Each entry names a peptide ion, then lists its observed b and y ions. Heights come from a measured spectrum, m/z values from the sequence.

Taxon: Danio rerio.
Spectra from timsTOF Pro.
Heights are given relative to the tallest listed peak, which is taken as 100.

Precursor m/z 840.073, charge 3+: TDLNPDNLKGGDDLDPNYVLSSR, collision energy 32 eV
444.209 72 b_4
462.267 38 y_4
468.251 100 y_8^2
525.764 46 y_9^2
541.262 42 b_5
561.336 42 y_5
678.307 68 b_13^2
724.399 60 y_6
754.355 18 y_14^2
792.363 10 b_15^2
838.442 8 y_7
883.416 19 b_8
935.495 44 y_8
979.442 34 b_18^2
989.479 42 y_18^2
1028.977 19 b_19^2
1038.006 34 y_19^2
1050.521 40 y_9
1095.027 9 y_20^2
1151.569 16 y_21^2
1163.605 21 y_10
1583.718 21 b_15

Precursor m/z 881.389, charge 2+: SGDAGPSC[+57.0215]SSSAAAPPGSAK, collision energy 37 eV
260.088 14 b_3
305.182 4 y_3
331.125 13 b_4
362.203 7 y_4
388.146 16 b_5
459.256 20 y_5
485.199 13 b_6
556.309 100 y_6
572.231 9 b_7
627.346 12 y_7
698.383 22 y_8
732.262 7 b_8
769.420 10 y_9
819.294 2 b_9
856.452 6 y_10
906.326 2 b_10
943.484 7 y_11
993.358 5 b_11
1030.516 8 y_12
1064.395 5 b_12
1135.432 5 b_13
1206.469 5 b_14
1303.522 2 b_15
1374.632 9 y_15
1431.653 2 y_16

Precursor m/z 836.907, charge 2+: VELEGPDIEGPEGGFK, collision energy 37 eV
229.118 62 b_2
342.202 70 b_3
351.203 86 y_3
408.224 17 y_4
471.245 36 b_4
528.266 39 b_5
625.319 55 b_6
634.320 80 y_6
691.341 97 y_7
740.346 85 b_7
820.384 100 y_8
933.468 39 y_9
982.473 15 b_9
1145.547 33 y_11
1202.569 35 y_12
1265.590 20 b_12

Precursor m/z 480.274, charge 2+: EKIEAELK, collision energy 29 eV
258.145 6 b_2
260.197 35 y_2
371.229 54 b_3
389.239 9 y_3
460.277 31 y_4
500.271 11 b_4
571.309 18 b_5
589.319 65 y_5
700.351 16 b_6
702.403 100 y_6
830.498 8 y_7

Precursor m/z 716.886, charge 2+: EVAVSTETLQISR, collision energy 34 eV
229.118 71 b_2
262.151 65 y_2
300.155 90 b_3
375.235 21 y_3
399.224 64 b_4
486.256 21 b_5
503.294 100 y_4
587.304 34 b_6
616.378 41 y_5
717.425 63 y_6
817.394 44 b_8
846.468 42 y_7
947.516 59 y_8
1034.548 63 y_9
1133.616 33 y_10
1204.653 24 y_11

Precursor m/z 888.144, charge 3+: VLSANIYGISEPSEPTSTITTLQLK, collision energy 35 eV
260.197 68 y_2
371.229 73 b_4
388.255 73 y_3
485.272 43 b_5
501.340 17 y_4
598.356 33 b_6
601.853 82 y_11^2
602.387 97 y_5
666.374 95 y_12^2
703.435 78 y_6
758.417 100 y_14^2
761.419 60 b_7
816.519 67 y_7
818.441 70 b_8
822.938 45 y_15^2
866.454 60 y_16^2
917.567 87 y_8
922.996 75 y_17^2
931.525 65 b_9
951.507 67 y_18^2
1004.599 15 y_9
1018.557 32 b_10
1033.039 32 y_19^2
1105.646 18 y_10
1147.599 100 b_11
1202.699 17 y_11
1460.727 45 b_14

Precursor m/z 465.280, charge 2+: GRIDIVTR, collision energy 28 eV
276.167 28 y_2
327.214 12 b_3
375.235 35 y_3
442.241 100 b_4
488.319 87 y_4
555.325 50 b_5
603.346 97 y_5
654.393 40 b_6
716.430 53 y_6
755.441 26 b_7

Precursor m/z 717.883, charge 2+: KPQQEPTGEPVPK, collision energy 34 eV
226.155 8 b_2
244.166 100 y_2
343.234 31 y_3
354.214 9 b_3
440.287 45 y_4
482.272 27 b_4
611.315 47 b_5
626.351 27 y_6
708.367 8 b_6
809.415 78 b_7
824.451 17 y_8
866.437 29 b_8
953.494 27 y_9
995.479 45 b_9
1081.552 7 y_10
1092.532 17 b_10
1191.600 7 b_11
1306.664 25 y_12

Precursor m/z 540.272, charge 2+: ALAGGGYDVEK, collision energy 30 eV
313.187 46 b_4
375.224 40 y_3
490.251 29 y_4
590.293 40 b_7
653.314 21 y_5
710.336 10 y_6
767.357 24 y_7
824.378 73 y_8
895.416 100 y_9
1008.500 19 y_10

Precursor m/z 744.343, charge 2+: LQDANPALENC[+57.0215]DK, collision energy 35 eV
242.150 9 b_2
357.177 100 b_3
422.170 35 y_3
428.214 74 b_4
536.213 64 y_4
542.257 55 b_5
639.310 21 b_6
665.256 45 y_5
710.347 32 b_7
778.340 36 y_6
823.431 25 b_8
849.377 38 y_7
946.430 69 y_8
952.473 9 b_9
1060.473 43 y_9
1131.510 9 y_10
1246.537 8 y_11

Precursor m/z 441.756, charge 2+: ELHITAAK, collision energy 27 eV
218.150 8 y_2
289.187 29 y_3
380.193 100 b_3
390.235 100 y_4
493.277 35 b_4
503.319 86 y_5
594.325 30 b_5
640.378 10 y_6
665.362 17 b_6
736.399 11 b_7
753.462 9 y_7

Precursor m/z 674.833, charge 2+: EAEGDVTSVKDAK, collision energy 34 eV
461.272 75 y_4
560.340 68 y_5
647.372 74 y_6
702.294 85 b_7
748.420 19 y_7
847.488 42 y_8
962.515 23 y_9
1019.537 64 y_10
1131.516 55 b_11
1148.579 100 y_11